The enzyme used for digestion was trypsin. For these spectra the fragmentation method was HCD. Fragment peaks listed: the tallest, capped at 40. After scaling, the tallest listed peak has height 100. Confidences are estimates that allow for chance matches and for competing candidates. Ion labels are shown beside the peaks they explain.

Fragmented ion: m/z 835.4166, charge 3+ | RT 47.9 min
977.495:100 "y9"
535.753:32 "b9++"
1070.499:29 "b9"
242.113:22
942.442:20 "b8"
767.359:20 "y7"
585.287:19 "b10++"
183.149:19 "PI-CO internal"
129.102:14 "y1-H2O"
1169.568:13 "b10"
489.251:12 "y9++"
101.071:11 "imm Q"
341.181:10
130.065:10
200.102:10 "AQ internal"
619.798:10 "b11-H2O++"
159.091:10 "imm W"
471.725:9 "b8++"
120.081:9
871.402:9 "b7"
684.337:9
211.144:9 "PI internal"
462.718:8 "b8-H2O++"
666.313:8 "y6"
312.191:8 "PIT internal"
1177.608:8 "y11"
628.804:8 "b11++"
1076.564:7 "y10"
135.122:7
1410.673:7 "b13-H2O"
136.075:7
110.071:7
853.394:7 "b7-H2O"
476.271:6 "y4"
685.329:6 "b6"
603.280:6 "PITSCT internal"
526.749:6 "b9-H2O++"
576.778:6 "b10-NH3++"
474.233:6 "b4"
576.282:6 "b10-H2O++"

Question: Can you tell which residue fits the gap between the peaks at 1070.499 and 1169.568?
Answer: The interval measures 99.069 and matches valine (V), residue mass 99.068.

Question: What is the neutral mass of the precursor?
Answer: Computed: 2503.228 Da. Method: (m/z − 1.00728) × 3.

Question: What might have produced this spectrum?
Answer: ETSRPNWAQVSATVPITSCTVEK (prob. 99%)

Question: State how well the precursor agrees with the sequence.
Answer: The expected m/z is 835.4198, making the error -3.9 ppm.

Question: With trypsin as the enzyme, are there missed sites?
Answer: No missed cleavages.